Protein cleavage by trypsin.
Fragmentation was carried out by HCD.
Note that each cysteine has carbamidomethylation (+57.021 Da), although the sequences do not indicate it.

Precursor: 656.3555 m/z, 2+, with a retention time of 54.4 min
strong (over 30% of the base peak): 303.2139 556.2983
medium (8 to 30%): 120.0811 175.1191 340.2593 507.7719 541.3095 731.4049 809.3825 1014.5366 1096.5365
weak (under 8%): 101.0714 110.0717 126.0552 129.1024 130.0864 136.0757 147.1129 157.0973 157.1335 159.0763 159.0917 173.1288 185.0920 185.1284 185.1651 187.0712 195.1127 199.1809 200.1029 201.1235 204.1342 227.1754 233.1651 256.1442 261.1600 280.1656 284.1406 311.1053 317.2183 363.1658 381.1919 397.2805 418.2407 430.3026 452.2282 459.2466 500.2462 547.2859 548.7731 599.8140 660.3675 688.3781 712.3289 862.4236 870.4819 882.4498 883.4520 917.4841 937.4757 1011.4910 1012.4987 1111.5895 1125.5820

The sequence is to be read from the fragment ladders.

From precursor m/z 656.3555 and charge 2+, the neutral mass comes to 1310.696 Da.

y ions: C-terminus first, starting mass water plus a proton (19.018):
y1 175.1191: +156.1013 = R
y2 303.2139: +128.0948 = K
y3 418.2407: +115.0268 = D
y4 547.2859: +129.0452 = E
y5 660.3675: +113.0816 = L/I
y6 731.4049: +71.0374 = A
y7 917.4841: +186.0792 = W
y8 1014.5366: +97.0525 = P
y9 1111.5895: +97.0529 = P
MH+ minus the last y ion: 200.11 = a gap, perhaps L/I + S, or T + V

Putting the steps together: <200.11>PPWALEDKR. This is not a full sequence. I and L are not distinguished.

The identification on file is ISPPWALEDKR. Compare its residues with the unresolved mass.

- IS: calculated 200.116, observed 200.11
Its calculated mass is 1310.698 Da, and the precursor gives 1310.696.

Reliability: 0.99
Assigned peaks:
  157.0973 internal SP-CO
  157.1335 internal AL-CO
  159.0917 Imm-W
  173.1288 a2
  175.1191 y1
  185.0920 internal SP
  185.1284 internal AL
  195.1127 internal PP
  201.1235 b2
  256.1442 internal PW-CO
  280.1656 b3-H2O
  284.1406 internal PW
  303.2139 y2
  381.1919 internal PPW
  418.2407 y3
  452.2282 internal PPWA
  459.2466 y7++
  507.7719 y8++
  547.2859 y4
  556.2983 y9++
  599.8140 y10++
  660.3675 y5
  712.3289 internal PWALED
  731.4049 y6
  917.4841 y7
  1014.5366 y8
  1111.5895 y9